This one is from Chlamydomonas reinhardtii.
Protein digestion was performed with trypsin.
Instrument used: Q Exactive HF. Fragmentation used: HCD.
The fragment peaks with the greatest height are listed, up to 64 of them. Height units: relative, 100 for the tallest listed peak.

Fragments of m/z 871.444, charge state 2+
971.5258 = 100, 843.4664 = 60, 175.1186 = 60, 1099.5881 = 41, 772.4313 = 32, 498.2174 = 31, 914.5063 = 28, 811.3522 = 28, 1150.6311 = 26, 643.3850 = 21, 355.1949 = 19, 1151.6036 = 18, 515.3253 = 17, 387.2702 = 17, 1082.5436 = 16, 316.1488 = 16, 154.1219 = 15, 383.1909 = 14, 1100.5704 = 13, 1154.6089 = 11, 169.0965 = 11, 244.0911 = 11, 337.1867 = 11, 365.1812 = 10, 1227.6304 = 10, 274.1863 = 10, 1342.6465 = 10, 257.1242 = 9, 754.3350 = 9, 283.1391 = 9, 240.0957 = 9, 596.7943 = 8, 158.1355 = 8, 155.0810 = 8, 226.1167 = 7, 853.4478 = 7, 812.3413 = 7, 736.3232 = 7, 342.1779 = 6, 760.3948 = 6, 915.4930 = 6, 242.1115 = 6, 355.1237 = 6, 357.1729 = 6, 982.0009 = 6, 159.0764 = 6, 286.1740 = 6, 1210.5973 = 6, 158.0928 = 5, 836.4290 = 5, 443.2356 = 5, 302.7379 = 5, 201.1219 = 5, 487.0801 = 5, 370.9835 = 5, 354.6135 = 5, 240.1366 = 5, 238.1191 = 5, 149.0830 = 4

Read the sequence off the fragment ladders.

Charge 2+ and m/z 871.444 put the neutral mass of the precursor at 1740.873 Da.

We read the y series from the C-terminus, starting from water plus a proton (19.018):
y1 175.1186: +156.1008 = R
y2 274.1863: +99.0677 = V
y3 387.2702: +113.0839 = L/I
y4 515.3253: +128.0551 = Q
y5 643.3850: +128.0597 = Q
y6 772.4313: +129.0463 = E
y7 843.4664: +71.0351 = A
y8 914.5063: +71.0399 = A
y9 971.5258: +57.0195 = G
y10 1099.5881: +128.0623 = Q
y11 1227.6304: +128.0423 = Q
y12 1342.6465: +115.0161 = D
Whole peptide (MH+) minus the last y ion: 399.23 = an unassigned stretch

These steps get as far as <gap 399.23>DQQGAAEQQLVR, leaving the gaps open. L is written for L/I.

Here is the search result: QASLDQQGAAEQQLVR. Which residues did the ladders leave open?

QASL accounts for the 399.23 gap (calc. 399.212).
The whole peptide comes to 1740.875 Da, against 1740.873 measured.

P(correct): 0.99
Assigned peaks: 158.0928 (y1-NH3), 159.0764 (internal-AS), 175.1186 (y1), 201.1219 (internal-SL), 244.0911 (internal-DQ), 257.1242 (internal-QQ), 274.1863 (y2), 316.1488 (internal-SLD), 357.1729 (internal-LDQ), 383.1909 (b4-NH3), 387.2702 (y3), 498.2174 (b5-NH3), 515.3253 (y4), 643.3850 (y5), 754.3350 (b7-NH3), 772.4313 (y6), 811.3522 (b8-NH3), 843.4664 (y7), 914.5063 (y8), 971.5258 (y9), 1082.5436 (y10-NH3), 1099.5881 (y10), 1210.5973 (y11-NH3), 1227.6304 (y11), 1342.6465 (y12)